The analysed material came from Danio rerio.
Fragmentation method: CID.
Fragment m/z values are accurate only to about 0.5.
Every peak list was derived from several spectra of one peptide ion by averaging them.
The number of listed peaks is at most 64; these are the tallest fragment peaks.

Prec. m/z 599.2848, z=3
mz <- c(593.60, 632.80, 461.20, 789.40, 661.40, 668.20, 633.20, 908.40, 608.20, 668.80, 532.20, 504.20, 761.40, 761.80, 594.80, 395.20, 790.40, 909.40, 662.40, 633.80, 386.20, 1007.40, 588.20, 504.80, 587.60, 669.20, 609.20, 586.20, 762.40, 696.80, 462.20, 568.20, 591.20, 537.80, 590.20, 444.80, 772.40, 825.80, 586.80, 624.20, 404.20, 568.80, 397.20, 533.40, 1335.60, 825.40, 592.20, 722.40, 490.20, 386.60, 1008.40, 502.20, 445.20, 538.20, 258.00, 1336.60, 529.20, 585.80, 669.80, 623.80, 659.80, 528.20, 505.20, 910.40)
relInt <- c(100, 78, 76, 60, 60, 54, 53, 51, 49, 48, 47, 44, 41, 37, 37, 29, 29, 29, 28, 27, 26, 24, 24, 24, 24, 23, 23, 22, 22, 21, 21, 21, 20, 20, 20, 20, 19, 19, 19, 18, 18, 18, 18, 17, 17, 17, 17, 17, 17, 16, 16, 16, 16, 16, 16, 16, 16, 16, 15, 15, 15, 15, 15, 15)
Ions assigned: 532.20: y4, 661.40: y5 +E, 789.40: y6 +Q, 395.20: y6^2+, 444.80: y7^2+ +V, 502.20: y8^2+ +D, 537.80: y9^2+ +A, 696.80: y12^2+ +GFN, 404.20: b4, 608.20: b6 +GF, 722.40: b7 +N, 397.20: b8^2+ +A, 908.40: b9 +D, 1007.40: b10 +V, 504.20: b10^2+, 568.20: b11^2+ +Q, 632.80: b12^2+ +E, 761.40: b14^2+ +AW, 825.80: b15^2+ +Q, 585.80: y10-H2O^2+, 386.20: b4-H2O, 590.20: b6-H2O, 591.20: b6-NH3, 623.80: b12-H2O^2+, 461.20: y3 or b5, 668.20: y11^2+ or b13^2+, 1335.60: y11 or b13, 593.60: precursor-H2O^3+, 609.20: b6 M+1, 662.40: y5 M+1, 790.40: y6 M+1, 909.40: b9 M+1, 1008.40: b10 M+1
Match: FGQAGFNADVQEAWQK [high]
Chemical formula: C81H114N22O25
Calculated mass: 1794.8325 Da
Share of listed intensity explained: 62%
Bonds covered: 10 of 15
Organism: Danio rerio
Stretches of unproven order: F1-A4, G5-F6, A13-W14